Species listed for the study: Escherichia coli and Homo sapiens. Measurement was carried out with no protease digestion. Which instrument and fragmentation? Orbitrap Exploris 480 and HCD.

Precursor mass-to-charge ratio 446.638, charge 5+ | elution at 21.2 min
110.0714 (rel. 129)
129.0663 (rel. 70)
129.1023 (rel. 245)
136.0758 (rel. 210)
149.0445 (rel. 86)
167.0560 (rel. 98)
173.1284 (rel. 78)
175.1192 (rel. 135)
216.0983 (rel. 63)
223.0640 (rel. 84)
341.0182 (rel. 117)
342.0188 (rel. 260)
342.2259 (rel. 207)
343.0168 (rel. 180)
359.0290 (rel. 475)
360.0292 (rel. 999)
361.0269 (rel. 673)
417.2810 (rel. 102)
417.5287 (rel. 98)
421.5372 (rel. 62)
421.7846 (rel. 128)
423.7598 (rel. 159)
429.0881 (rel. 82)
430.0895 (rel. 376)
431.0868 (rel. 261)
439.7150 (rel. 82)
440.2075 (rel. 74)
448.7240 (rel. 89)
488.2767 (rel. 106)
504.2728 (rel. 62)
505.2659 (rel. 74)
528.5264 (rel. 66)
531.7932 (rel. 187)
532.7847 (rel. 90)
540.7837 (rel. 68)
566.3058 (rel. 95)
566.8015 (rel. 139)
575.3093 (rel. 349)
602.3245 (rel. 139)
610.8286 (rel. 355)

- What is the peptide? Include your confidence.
  TNSNVRHSLASSEYPVRRR 99%

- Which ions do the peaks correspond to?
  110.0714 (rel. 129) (imm H)
129.0663 (rel. 70) (n/a)
129.1023 (rel. 245) (n/a)
136.0758 (rel. 210) (imm Y)
149.0445 (rel. 86) (n/a)
167.0560 (rel. 98) (n/a)
173.1284 (rel. 78) (n/a)
175.1192 (rel. 135) (y1)
216.0983 (rel. 63) (b2)
223.0640 (rel. 84) (n/a)
341.0182 (rel. 117) (n/a)
342.0188 (rel. 260) (n/a)
342.2259 (rel. 207) (y5 2+)
343.0168 (rel. 180) (n/a)
359.0290 (rel. 475) (n/a)
360.0292 (rel. 999) (n/a)
361.0269 (rel. 673) (n/a)
417.2810 (rel. 102) (n/a)
417.5287 (rel. 98) (n/a)
421.5372 (rel. 62) (n/a)
421.7846 (rel. 128) (n/a)
423.7598 (rel. 159) (y6 2+)
429.0881 (rel. 82) (n/a)
430.0895 (rel. 376) (n/a)
431.0868 (rel. 261) (n/a)
439.7150 (rel. 82) (b8-H2O 2+)
440.2075 (rel. 74) (b8-NH3 2+)
448.7240 (rel. 89) (b8 2+)
488.2767 (rel. 106) (y7 2+)
504.2728 (rel. 62) (n/a)
505.2659 (rel. 74) (b9 2+)
528.5264 (rel. 66) (n/a)
531.7932 (rel. 187) (y8 2+)
532.7847 (rel. 90) (n/a)
540.7837 (rel. 68) (b10 2+)
566.3058 (rel. 95) (y9-H2O 2+)
566.8015 (rel. 139) (y9-NH3 2+)
575.3093 (rel. 349) (y9 2+)
602.3245 (rel. 139) (y10-NH3 2+)
610.8286 (rel. 355) (y10 2+)